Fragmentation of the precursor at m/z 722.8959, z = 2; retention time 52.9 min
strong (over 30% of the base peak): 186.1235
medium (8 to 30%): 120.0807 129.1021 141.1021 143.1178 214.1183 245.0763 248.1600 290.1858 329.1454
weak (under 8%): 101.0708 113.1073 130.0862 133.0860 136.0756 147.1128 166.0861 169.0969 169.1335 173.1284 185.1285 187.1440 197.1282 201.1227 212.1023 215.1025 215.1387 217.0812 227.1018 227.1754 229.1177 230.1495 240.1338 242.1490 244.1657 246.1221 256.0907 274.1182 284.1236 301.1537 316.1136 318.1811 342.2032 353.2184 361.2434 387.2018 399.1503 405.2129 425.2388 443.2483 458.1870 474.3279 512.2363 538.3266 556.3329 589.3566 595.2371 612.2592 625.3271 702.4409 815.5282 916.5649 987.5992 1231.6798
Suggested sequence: (cam)-GVDEATIIDILTK [likely]
Neutral mass: 1443.777 Da
Assignments: 147.1128 [y1] | 248.1600 [y2] | 361.2434 [y3] | 474.3279 [y4] | 589.3566 [y5] | 702.4409 [y6] | 815.5282 [y7] | 916.5649 [y8] | 987.5992 [y9] | 1231.6798 [y11] | 214.1183 [b2] | 329.1454 [b3] | 458.1870 [b4] | 129.1021 [y1-18] | 130.0862 [y1-17] | 230.1495 [y2-18] | 612.2592 [b6-18] | 186.1235 [a2] | 301.1537 [a3] | 187.1440 [int(TI-28)] | 197.1282 [int(TI-18)] | 201.1227 [int(ID-28)] | 215.1025 [int(VD)] | 215.1387 [int(TI)] | 217.0812 [int(DE-28)] | 227.1754 [int(II)] | 229.1177 [int(ID)] | 245.0763 [int(DE)] | 316.1136 [int(DEA)] | 342.2032 [int(IID)] | 443.2483 [int(TIID)]

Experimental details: The sample: genotype: wild type. The protein sample was treated with trypsin for digestion. Acquired with HCD fragmentation.